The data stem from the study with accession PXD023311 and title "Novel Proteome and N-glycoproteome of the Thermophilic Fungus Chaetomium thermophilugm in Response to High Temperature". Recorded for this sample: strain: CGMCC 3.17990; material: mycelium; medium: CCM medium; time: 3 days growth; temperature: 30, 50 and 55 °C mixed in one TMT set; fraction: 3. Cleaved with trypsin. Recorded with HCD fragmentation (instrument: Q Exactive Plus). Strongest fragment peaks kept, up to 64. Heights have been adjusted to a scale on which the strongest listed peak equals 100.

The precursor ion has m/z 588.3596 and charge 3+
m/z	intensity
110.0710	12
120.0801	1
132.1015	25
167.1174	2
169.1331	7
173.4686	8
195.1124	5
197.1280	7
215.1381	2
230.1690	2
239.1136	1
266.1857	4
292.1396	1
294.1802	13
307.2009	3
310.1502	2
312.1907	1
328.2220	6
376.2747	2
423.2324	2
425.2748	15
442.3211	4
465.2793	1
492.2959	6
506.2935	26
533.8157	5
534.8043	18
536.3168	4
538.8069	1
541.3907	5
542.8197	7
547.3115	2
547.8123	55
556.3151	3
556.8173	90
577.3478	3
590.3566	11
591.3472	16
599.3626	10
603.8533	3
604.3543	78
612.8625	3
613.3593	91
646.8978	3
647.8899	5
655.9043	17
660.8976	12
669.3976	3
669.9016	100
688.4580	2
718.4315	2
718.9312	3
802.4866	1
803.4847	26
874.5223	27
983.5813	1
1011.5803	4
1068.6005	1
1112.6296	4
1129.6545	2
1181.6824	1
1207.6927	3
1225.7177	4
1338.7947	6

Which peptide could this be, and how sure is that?
* [TMT6plex]-VLVFDAHTLLPPVL: 99%

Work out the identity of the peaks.
669.9016	b10++
613.3593	b9++
556.8173	b8++
604.3543	b9-H2O++
547.8123	b8-H2O++
874.5223	b6
506.2935	b7++
803.4847	b5
132.1015	y1
425.2748	y4
294.1802	internal PPV
660.8976	b10-H2O++
110.0710	Imm-H
169.1331	internal PV-CO
197.1280	internal PV
328.2220	y3
1338.7947	b10
541.3907	b3
195.1124	internal PP
1112.6296	b8
442.3211	b2
1225.7177	b9
1011.5803	b7
1207.6927	b9-H2O
718.9312	b11++ isotope
718.4315	b11++
688.4580	b4
423.2324	internal AHTL
310.1502	internal AHT
230.1690	cleaved tag
167.1174	internal PP-CO
215.1381	internal TL
983.5813	a7
292.1396	internal AHT-H2O
465.2793	internal HTLL
120.0801	Imm-F
239.1136	internal HT

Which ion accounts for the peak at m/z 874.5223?
m/z 874.5223 corresponds to b6, i.e. the first 6 residues (VLVFDA), charge 1+.

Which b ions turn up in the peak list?
b2, b3, b4, b5, b6, b7, b8, b9, b10 and b11.

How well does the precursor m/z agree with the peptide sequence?
We calculate m/z 588.3605, so the error is -1.5 ppm.

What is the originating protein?
Peroxin-7 (CTHT_0033090, G0S5I6, Chaetomium thermophilum), residues 328 to 341.